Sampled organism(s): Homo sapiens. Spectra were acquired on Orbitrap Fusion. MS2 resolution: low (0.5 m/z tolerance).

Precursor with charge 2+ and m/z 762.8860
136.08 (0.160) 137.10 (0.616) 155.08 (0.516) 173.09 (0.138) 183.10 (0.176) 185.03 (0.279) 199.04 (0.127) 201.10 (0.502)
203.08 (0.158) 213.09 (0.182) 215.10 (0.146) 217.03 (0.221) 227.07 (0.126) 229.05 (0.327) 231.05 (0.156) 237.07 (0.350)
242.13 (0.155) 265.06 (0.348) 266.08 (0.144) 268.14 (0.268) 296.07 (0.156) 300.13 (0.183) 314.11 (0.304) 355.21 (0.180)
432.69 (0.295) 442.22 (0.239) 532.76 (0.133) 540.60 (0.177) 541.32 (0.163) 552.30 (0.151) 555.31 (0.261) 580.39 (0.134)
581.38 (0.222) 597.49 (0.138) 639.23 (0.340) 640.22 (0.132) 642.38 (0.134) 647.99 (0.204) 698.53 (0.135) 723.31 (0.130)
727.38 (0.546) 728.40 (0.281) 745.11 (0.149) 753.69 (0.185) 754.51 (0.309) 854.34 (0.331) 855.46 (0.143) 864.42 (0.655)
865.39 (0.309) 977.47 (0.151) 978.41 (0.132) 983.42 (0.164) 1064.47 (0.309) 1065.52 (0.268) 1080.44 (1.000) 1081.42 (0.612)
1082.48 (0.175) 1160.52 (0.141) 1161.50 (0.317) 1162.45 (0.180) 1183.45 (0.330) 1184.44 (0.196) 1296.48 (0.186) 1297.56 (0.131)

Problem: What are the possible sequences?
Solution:
  ETTESLHGDISSLK[Label:13C(6)15N(2)], 0.99

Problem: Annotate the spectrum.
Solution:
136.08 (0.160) [?] 137.10 (0.616) [y1-H2O] 155.08 (0.516) [y1] 173.09 (0.138) [?] 183.10 (0.176) [?] 185.03 (0.279) [?] 199.04 (0.127) [?] 201.10 (0.502) [?]
203.08 (0.158) [a2] 213.09 (0.182) [b2-H2O] 215.10 (0.146) [?] 217.03 (0.221) [?] 227.07 (0.126) [?] 229.05 (0.327) [?] 231.05 (0.156) [b2] 237.07 (0.350) [?]
242.13 (0.155) [?] 265.06 (0.348) [?] 266.08 (0.144) [?] 268.14 (0.268) [y2] 296.07 (0.156) [?] 300.13 (0.183) [?] 314.11 (0.304) [b3-H2O] 355.21 (0.180) [y3]
432.69 (0.295) [y8++] 442.22 (0.239) [y4] 532.76 (0.133) [y10++] 540.60 (0.177) [?] 541.32 (0.163) [?] 552.30 (0.151) [?] 555.31 (0.261) [y5] 580.39 (0.134) [?]
581.38 (0.222) [?] 597.49 (0.138) [y11++] 639.23 (0.340) [?] 640.22 (0.132) [?] 642.38 (0.134) [?] 647.99 (0.204) [y12++] 698.53 (0.135) [y13++] 723.31 (0.130) [?]
727.38 (0.546) [y7] 728.40 (0.281) [y7 M+1] 745.11 (0.149) [?] 753.69 (0.185) [p-H2O++] 754.51 (0.309) [?] 854.34 (0.331) [?] 855.46 (0.143) [?] 864.42 (0.655) [y8]
865.39 (0.309) [y8 M+1] 977.47 (0.151) [y9] 978.41 (0.132) [?] 983.42 (0.164) [?] 1064.47 (0.309) [y10] 1065.52 (0.268) [?] 1080.44 (1.000) [?] 1081.42 (0.612) [?]
1082.48 (0.175) [?] 1160.52 (0.141) [?] 1161.50 (0.317) [?] 1162.45 (0.180) [?] 1183.45 (0.330) [?] 1184.44 (0.196) [?] 1296.48 (0.186) [?] 1297.56 (0.131) [?]

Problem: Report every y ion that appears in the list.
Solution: y1, y2, y3, y4, y5, y7, y8, y9, y10, y11, y12 and y13.

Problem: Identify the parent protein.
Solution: Nuclear pore complex protein Nup214 (NUP214, P35658), residues 756 to 769.

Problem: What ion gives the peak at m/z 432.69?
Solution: Identity of m/z 432.69: y8++ - the last 8 residues (HGDISSLK), charge 2+.